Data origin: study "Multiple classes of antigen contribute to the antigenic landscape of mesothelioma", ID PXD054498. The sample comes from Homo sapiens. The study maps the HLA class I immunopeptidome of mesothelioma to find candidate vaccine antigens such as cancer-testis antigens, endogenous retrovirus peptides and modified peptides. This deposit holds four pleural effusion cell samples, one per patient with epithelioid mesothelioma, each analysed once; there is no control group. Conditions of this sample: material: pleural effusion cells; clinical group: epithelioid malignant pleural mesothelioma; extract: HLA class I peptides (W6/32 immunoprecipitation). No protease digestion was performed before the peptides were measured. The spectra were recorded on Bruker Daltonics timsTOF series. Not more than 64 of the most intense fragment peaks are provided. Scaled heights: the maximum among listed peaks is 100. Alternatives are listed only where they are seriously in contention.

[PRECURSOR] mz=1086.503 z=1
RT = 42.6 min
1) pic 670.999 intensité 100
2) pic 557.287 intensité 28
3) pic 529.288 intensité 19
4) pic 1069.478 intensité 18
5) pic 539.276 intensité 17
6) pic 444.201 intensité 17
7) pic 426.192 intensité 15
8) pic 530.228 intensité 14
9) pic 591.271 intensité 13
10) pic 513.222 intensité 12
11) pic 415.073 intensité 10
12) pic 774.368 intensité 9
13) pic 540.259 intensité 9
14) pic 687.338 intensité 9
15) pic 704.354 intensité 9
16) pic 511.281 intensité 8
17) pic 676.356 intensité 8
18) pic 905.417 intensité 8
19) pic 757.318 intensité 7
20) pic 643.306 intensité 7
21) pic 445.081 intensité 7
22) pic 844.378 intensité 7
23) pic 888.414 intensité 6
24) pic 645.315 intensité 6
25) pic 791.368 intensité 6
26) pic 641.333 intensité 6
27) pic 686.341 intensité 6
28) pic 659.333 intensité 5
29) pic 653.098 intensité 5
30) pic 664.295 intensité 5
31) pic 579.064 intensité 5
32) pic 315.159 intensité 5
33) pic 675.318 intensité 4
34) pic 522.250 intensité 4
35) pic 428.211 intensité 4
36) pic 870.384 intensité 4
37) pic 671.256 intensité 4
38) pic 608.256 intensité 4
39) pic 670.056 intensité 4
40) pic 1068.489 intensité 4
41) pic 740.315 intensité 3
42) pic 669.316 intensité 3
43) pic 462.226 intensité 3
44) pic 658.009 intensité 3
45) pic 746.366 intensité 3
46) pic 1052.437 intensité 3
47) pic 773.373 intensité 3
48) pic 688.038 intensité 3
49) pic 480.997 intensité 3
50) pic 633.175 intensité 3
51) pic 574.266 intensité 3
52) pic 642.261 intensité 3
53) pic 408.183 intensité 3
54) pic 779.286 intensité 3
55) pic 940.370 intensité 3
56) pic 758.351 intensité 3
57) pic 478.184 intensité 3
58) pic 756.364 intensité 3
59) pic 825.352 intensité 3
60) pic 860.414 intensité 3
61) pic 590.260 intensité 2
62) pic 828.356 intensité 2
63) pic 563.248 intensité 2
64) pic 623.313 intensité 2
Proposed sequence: EISNIFSNY - 0.99
Modified residues: none; Explained intensity: 47%; Cleavages seen: 7 of 8; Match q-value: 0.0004; Species: Homo sapiens
Interpreted peaks: ISN internal at 315.159, b_4-H2O at 426.192, b_4 at 444.201, SNIF internal at 462.226, a_5 at 529.288, y_4 at 530.228, b_5-H2O at 539.276, b_5-NH3 at 540.259, b_5 at 557.287, y_5 at 643.306, a_6 at 676.356, b_6-H2O at 686.341, b_6-NH3 at 687.338, b_6 at 704.354, y_6-NH3 at 740.315, y_6 at 757.318, b_7-H2O at 773.373, b_7-NH3 at 774.368, b_7 at 791.368, y_7 at 844.378, b_8-NH3 at 888.414, b_8 at 905.417, precursor-H2O at 1068.489, precursor-NH3 at 1069.478